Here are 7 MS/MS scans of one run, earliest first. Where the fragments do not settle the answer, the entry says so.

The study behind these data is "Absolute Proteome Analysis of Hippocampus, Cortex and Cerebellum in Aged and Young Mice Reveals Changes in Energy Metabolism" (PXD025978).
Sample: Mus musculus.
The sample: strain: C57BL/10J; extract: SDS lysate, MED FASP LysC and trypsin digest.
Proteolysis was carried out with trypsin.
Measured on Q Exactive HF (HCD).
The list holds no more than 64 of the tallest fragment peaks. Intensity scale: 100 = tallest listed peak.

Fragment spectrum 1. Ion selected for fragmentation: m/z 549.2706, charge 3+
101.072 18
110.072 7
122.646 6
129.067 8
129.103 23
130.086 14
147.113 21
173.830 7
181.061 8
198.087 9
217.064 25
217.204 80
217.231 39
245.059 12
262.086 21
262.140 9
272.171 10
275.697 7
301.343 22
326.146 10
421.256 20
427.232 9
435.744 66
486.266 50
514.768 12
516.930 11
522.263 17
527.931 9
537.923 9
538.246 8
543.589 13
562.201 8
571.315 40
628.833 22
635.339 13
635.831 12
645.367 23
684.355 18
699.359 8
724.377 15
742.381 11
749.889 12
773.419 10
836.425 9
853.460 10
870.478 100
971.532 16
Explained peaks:
  101.072 Imm-Q
  129.103 y1-18
  130.086 y1-17
  147.113 y1
  198.087 b2-64
  245.059 b2-17
  262.086 b2
  262.140 y2
  326.146 b3-64
  427.232 y7-17^2
  435.744 y7^2
  486.266 y8^2
  543.589 parent-17^3
  562.201 b5
  571.315 y10^2
  628.833 y11^2
  645.367 y5
  684.355 y12-17^2
  724.377 int(PQQRVD)
  749.889 y13^2
  773.419 y6
  853.460 y7-17
  870.478 y7
  971.532 y8
Peptide call: M(ox)NQDGLTPQQRVDK - very high, 99%
PTMs: oxidation on M1
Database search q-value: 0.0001
Protein: Hippocalcin-like protein 4 (Hpcal4, Q8BGZ1)
Protein positions: 140-153

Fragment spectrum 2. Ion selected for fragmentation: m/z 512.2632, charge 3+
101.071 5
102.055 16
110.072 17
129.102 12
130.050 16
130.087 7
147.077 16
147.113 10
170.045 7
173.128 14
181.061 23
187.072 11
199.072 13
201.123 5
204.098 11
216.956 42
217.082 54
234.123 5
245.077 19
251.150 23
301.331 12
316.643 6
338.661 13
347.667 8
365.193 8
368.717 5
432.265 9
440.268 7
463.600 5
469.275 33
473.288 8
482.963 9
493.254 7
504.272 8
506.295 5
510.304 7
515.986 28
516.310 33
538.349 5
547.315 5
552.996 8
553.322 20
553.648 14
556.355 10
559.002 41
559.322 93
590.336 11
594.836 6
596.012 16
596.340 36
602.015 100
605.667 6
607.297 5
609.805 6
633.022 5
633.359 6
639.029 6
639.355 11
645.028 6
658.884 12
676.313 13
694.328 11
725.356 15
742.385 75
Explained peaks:
  101.071 Imm-Q
  110.072 Imm-H
  130.050 y1-17
  147.077 y1
  187.072 y2-17
  204.098 y2
  251.150 b2
  338.661 b6-18^2
  347.667 b6^2
  365.193 b3
  493.254 b4
  607.297 b5
  609.805 b11^2
  676.313 b6-18
  694.328 b6
  725.356 y7-17
  742.385 y7
Peptide call: LHNQNSVPRDGLGQ - very high, 99%
PTMs: none
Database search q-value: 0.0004
Protein: Golgin subfamily A member 3 (Golga3, P55937)
Protein positions: 1474-1487

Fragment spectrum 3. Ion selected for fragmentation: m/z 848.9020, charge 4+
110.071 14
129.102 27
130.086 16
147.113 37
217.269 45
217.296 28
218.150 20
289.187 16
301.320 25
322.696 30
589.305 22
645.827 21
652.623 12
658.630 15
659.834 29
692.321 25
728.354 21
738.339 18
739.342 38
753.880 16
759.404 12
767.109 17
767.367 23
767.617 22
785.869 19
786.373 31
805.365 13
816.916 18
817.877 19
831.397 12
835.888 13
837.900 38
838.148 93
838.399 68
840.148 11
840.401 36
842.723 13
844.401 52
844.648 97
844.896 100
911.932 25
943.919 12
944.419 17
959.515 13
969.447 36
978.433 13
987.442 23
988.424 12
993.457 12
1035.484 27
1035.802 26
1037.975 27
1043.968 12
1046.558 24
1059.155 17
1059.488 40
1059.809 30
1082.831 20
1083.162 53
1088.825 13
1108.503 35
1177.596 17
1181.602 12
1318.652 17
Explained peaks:
  110.071 Imm-H
  129.102 y1-18
  130.086 y1-17
  147.113 y1
  218.150 y2
  289.187 y3
  322.696 y6^2
  589.305 y11^2
  658.630 b21^3
  659.834 b14^2
  692.321 y20^3
  728.354 b15^2
  739.342 b23^3
  753.880 y14^2
  759.404 y7
  785.869 b16^2
  786.373 b16^2 iso1
  805.365 b17-18^2
  831.397 y16-17^2
  842.723 y25^3
  844.401 parent-18^4
  844.648 parent-17^4
  844.896 parent-17^4 iso1
  911.932 y18^2
  943.919 b20^2
  944.419 b20^2 iso1
  959.515 y9
  969.447 y19^2
  978.433 b21-18^2
  987.442 b21^2
  1035.484 b31^3
  1037.975 y20^2
  1043.968 b22^2
  1046.558 y10
  1059.155 b32^3
  1059.488 b32^3 iso1
  1082.831 b33^3
  1083.162 b33^3 iso1
  1108.503 b23^2
  1177.596 y11
  1181.602 b13
  1318.652 b14
Peptide call: TPEGRASPALGSGHHDGSGDSLEMSSLDRAQAAK - high, 90%
PTMs: none
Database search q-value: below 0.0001

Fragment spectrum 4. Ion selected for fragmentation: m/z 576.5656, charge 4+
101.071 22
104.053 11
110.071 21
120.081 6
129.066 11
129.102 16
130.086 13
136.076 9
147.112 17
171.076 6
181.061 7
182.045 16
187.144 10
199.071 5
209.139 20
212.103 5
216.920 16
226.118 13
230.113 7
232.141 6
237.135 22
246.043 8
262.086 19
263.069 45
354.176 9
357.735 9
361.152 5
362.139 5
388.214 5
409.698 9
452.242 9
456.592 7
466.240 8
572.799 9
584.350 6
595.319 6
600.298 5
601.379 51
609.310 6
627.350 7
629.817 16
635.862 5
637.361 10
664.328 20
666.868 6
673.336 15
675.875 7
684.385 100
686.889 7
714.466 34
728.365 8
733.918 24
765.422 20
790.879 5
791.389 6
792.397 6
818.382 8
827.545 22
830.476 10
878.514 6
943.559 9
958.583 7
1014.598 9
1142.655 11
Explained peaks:
  101.071 a2
  104.053 Imm-M
  110.071 Imm-H
  129.066 b2
  129.102 y1-18
  130.086 y1-17
  147.112 y1
  212.103 b3-18
  230.113 b3
  357.735 y6^2
  409.698 b8^2
  466.240 b9^2
  572.799 b11^2
  584.350 y5-17
  601.379 y5
  629.817 b12^2
  637.361 y11^2
  664.328 b13-18^2
  673.336 b13^2
  686.889 y12^2
  714.466 y6
  818.382 b8
  827.545 y7
  958.583 y8
Peptide call: GATLSHHNIVNNSMLIGQRLK - very high, 99%
PTMs: none
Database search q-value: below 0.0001
Protein: Medium-chain acyl-CoA ligase ACSF2, mitochondrial (Acsf2, Q8VCW8)
Protein positions: 272-292

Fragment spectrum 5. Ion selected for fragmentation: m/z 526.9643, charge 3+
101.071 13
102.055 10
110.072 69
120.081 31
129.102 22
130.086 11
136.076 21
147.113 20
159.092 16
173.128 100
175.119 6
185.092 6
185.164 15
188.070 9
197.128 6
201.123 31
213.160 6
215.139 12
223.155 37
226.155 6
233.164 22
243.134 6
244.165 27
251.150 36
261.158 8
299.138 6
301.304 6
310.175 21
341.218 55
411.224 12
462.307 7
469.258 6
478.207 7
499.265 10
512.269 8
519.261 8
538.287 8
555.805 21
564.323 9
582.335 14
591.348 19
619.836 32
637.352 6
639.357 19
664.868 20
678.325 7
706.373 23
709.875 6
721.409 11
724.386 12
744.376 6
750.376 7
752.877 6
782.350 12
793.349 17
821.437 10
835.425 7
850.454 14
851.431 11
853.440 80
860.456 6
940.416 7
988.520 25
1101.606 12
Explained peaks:
  101.071 Imm-Q
  102.055 Imm-E
  110.072 Imm-H
  120.081 Imm-F
  129.102 y1-18
  130.086 y1-17
  147.113 y1
  223.155 a2
  226.155 y2-18
  244.165 y2
  251.150 b2
  341.218 y3
  499.265 b8^2
  555.805 b9^2
  582.335 y10-18^2
  619.836 b10^2
  664.868 y11^2
  721.409 y12^2
Peptide call: HLFENSRLLQPPK - very high, 99%
PTMs: none
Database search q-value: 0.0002
Protein: Outer mitochondrial transmembrane helix translocase (Atad1, Q9D5T0)
Protein positions: 115-127
Probably co-isolated: LFDSICNNK (2+), giving b2 261.158, y4 478.207, y6 678.325, b7 793.349, y8 940.416

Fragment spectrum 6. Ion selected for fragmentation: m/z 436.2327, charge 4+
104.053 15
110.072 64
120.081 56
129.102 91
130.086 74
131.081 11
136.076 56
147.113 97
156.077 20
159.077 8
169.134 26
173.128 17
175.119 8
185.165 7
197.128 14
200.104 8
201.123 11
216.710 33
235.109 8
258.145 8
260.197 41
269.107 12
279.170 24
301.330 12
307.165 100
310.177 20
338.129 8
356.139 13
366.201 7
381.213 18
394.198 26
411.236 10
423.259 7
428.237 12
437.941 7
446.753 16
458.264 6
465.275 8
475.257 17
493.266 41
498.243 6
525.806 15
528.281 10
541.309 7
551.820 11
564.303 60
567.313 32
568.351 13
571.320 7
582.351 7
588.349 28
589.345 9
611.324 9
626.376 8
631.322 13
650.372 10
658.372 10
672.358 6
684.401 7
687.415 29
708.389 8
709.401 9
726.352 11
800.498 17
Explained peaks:
  104.053 Imm-M
  110.072 Imm-H
  129.102 y1-18
  130.086 y1-17
  131.081 a2
  147.113 y1
  159.077 b2
  260.197 y2
  338.129 int(SMH-18)
  356.139 int(SMH)
  571.320 y5-17
  588.349 y5
  626.376 y12-64^2
  658.372 y12^2
  687.415 y6
  800.498 y7
Peptide call: ASMHPVTAM(ox)LVGRDLK - moderate, 70%; or ASM(ox)HPVTAMLVGRDLK - very low, 20%
Protein: Leukotriene A-4 hydrolase (Lta4h, P24527)
Protein positions: 594-609

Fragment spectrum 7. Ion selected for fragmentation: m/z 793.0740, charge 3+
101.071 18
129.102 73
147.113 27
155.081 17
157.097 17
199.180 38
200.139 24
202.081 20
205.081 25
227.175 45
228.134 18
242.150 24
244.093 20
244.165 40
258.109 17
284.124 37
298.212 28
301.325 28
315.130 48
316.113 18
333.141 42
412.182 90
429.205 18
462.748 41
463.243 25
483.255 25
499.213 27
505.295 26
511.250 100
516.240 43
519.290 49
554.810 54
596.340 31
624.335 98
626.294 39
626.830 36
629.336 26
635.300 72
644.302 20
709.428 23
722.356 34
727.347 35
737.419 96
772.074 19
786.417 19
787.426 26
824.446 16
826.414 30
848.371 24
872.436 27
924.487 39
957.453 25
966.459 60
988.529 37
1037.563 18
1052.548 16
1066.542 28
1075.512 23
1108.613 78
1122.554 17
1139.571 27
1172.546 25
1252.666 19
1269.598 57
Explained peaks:
  129.102 y1-18
  147.113 y1
  200.139 y2-18
  258.109 b3-18
  462.748 b8^2
  519.290 b9^2
  554.810 b10^2
  626.294 y6
  635.300 y13^2
  727.347 y7
  787.426 b7
  826.414 y8
  924.487 b8
  957.453 y9
  1037.563 b9
  1108.613 b10
  1172.546 y12
  1269.598 y13
Peptide call: SSTELLRHLAPGGTMVTYGGMAK - high, 90%
PTMs: none
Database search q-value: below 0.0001
Protein: Enoyl-[acyl-carrier-protein] reductase, mitochondrial (Mecr, Q9DCS3)
Protein positions: 268-290